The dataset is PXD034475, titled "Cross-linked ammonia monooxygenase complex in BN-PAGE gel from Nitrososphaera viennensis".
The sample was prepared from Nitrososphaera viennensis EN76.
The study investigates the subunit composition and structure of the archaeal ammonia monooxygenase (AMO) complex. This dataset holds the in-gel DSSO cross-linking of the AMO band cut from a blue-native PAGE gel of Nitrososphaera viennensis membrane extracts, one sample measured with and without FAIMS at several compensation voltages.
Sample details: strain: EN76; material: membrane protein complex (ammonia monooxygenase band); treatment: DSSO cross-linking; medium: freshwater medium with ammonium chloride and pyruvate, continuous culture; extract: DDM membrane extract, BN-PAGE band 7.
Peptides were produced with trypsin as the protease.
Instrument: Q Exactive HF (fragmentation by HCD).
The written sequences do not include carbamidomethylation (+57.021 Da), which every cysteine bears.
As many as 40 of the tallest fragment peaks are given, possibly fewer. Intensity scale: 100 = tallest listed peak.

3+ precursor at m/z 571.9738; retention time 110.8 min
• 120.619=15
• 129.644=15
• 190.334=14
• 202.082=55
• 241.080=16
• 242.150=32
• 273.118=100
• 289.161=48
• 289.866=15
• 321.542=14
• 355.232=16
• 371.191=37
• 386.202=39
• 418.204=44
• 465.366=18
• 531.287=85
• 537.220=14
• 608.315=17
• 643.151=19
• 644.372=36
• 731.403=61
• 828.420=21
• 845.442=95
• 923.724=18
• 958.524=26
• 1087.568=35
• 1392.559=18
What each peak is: 289.16 [y2 +NR], 418.20 [y3 +E], 531.29 [y4 +L], 644.37 [y5 +L], 731.40 [y6 +S], 845.44 [y7 +N], 958.52 [y8 +I], 1087.57 [y9 +E], 608.32 [y10++ +Q], 202.08 [b2 +SN], 273.12 [b3 +A], 386.20 [b4 +I], 828.42 [y7-NH3], 242.15 [int. LQ], 355.23 [int. ILQ], 371.19 [int. LQE]
Likeliest peptide: SNAILQEINSLLENR
How sure: confident, 99%
Intensity explained: 81% | Bonds covered: 12 of 14 | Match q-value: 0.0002 | Protein match: Cation diffusion facilitator family transporter (czcD, A0A060HN20) | Residues: 291-305 | Measured neutral mass: 1712.900 Da | Stretches of unproven order: S1-N2, N14-R15